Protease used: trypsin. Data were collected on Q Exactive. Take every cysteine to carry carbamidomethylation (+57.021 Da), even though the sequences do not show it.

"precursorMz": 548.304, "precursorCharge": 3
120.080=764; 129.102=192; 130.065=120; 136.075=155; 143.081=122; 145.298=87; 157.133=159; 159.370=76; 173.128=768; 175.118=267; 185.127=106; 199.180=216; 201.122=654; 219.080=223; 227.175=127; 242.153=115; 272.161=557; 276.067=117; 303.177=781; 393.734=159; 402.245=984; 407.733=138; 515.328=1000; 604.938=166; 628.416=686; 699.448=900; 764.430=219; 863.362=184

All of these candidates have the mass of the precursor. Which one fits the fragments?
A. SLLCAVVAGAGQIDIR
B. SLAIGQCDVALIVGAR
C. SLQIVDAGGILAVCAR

The answer is B. Matching b and y ions: 2 for A, 8 for B and 2 for C.

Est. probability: 0.99
Annotated peaks:
m/z 157.13: internal LA-CO
m/z 173.13: a2+
m/z 175.12: y1+
m/z 185.13: internal LA
m/z 199.18: internal LI-CO
m/z 201.12: b2+
m/z 227.18: internal LI
m/z 272.16: b3+
m/z 303.18: y3+
m/z 402.25: y4+
m/z 515.33: y5+
m/z 628.42: y6+
m/z 699.45: y7+